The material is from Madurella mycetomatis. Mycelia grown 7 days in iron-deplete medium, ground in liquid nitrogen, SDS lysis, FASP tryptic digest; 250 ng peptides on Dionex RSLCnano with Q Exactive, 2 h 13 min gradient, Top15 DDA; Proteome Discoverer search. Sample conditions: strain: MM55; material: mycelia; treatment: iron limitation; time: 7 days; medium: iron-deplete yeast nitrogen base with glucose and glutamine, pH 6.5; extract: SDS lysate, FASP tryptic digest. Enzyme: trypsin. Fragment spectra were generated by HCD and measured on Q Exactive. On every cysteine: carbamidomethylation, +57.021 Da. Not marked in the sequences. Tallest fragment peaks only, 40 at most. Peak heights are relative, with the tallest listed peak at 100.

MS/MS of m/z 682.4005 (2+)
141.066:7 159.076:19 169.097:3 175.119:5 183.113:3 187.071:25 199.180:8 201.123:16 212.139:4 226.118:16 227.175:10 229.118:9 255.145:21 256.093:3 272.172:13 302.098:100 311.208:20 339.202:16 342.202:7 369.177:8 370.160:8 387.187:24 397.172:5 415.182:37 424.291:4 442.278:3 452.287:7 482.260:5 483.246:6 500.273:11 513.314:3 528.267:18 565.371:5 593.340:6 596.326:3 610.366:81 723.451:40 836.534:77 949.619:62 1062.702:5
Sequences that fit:
1. N[Deamidated]ADIIIIPAGIPR, probability 0.99
Modifications: deamidation on N1
Theoretical neutral mass: 1362.7871 Da
Mass error: -0.5 ppm
Share of listed intensity explained: 89%
Bond coverage: 10 of 12
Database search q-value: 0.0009
Protein match: Malate dehydrogenase (MMYC01_208762, A0A175VPT8)
Residues: 70-82
Species: Madurella mycetomatis
Observed mass: 1362.786 Da
Residues the ladder does not order: N1-A2, G10-I11
What each peak is: 175.119 = y(1), 272.172 = y(2), 442.278 = y(4), 513.314 = y(5), 610.366 = y(6), 723.451 = y(7), 836.534 = y(8), 949.619 = y(9), 1062.702 = y(10), 187.071 = b(2), 302.098 = b(3), 415.182 = b(4), 528.267 = b(5), 255.145 = y(2)-NH3, 593.340 = y(6)-NH3, 397.172 = b(4)-H2O, 159.076 = a(2), 387.187 = a(4), 500.273 = a(5), 169.097 = PA internal, 199.180 = II-CO internal, 201.123 = DI-CO internal, 226.118 = PAG internal, 227.175 = II internal, 229.118 = DI internal, 339.202 = IPAG internal, 342.202 = DII internal